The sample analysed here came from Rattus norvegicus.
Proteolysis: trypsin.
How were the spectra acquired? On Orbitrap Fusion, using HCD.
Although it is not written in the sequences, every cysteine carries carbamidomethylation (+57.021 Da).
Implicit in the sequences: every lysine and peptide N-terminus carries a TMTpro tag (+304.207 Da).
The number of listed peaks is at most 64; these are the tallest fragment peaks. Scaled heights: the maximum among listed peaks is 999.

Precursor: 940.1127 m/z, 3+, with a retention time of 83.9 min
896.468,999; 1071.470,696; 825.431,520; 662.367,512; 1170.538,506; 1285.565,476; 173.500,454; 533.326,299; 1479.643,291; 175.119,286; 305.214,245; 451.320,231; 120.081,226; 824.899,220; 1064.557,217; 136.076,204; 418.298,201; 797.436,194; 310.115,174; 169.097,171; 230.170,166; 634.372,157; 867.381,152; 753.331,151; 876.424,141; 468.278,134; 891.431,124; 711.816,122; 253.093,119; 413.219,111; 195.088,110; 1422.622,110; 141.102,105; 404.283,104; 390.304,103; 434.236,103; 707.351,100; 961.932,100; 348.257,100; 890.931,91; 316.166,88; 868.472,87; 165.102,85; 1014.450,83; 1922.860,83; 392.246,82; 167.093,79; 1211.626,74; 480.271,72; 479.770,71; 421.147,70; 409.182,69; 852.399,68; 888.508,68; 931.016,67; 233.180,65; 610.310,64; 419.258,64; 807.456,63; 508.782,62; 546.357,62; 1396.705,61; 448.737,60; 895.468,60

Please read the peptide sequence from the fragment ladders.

At charge 3+, a precursor m/z of 940.1127 gives a neutral mass of 2817.316 Da.

y fragments, read from the C-terminus, starting with one water and one proton (19.018):
y1 175.119: +156.101 = R
y ion 434.236: +259.117 = a gap, perhaps C(+57.02) + V, or M + Q
y ion 707.351: +273.115 = a gap, perhaps C(+57.02) + L/I, or S + W
y ion 867.381: +160.030 = C(+57.02)
y ion 1014.450: +147.069 = F
y ion 1071.470: +57.020 = G
y ion 1170.538: +99.068 = V
y ion 1285.565: +115.027 = D
y ion 1422.622: +137.057 = H
y ion 1479.643: +57.021 = G
y ion 1922.860: +443.217 = unidentified residues
From the end of the y ladder to the whole peptide (MH+): 895.46 = unidentified residues

Series: b; read from: N-terminus; start: a proton (1.007):
b1 418.298: +417.291 = L/I with the terminal +304.21
b2 533.326: +115.028 = D
b3 662.367: +129.041 = E
b4 825.431: +163.064 = Y
b5 896.468: +71.037 = A
b7 1064.557: +168.089 = a gap, perhaps A + P
b8 1211.626: +147.069 = F
b10 1396.705: +185.079 = a gap, perhaps A + N, or G + Q

Between the cleavages of b 1211.626 and y 1479.643, by the precursor mass: 128.06 = Q

Together the steps give LDEYA{168.089}FQGHDVGFC{273.115}{259.117}R, with each open stretch written as its mass. Leu and Ile weigh the same, so both are written L.

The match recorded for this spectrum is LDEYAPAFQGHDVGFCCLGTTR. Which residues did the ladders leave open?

PA weighs 168.090, for the gap of 168.089.
C[Carbamidomethyl]L weighs 273.115, for the gap of 273.115.
GTT weighs 259.117, for the gap of 259.117.
Whole peptide: calculated 2817.318 Da, measured 2817.316.

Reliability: 0.99
Peak annotations:
120.081 imm(F)
136.076 imm(Y)
141.102 int(AP-28)
167.093 int(GH-28)
169.097 int(AP)
175.119 y1
195.088 int(GH)
253.093 int(HD)
305.214 tag ion
310.115 int(GHD)
316.166 int(PAF)
390.304 a1
409.182 int(GHDV)
418.298 b1
434.236 y4
533.326 b2
634.372 a3
662.367 b3
707.351 y6
711.816 y12(2+)
797.436 a4
824.899 b12(2+)
825.431 b4
867.381 y7
868.472 a5
896.468 b5
961.932 y17(2+)
1014.450 y8
1064.557 b7
1071.470 y9
1170.538 y10
1211.626 b8
1285.565 y11
1396.705 b10
1422.622 y12
1479.643 y13
1922.860 y17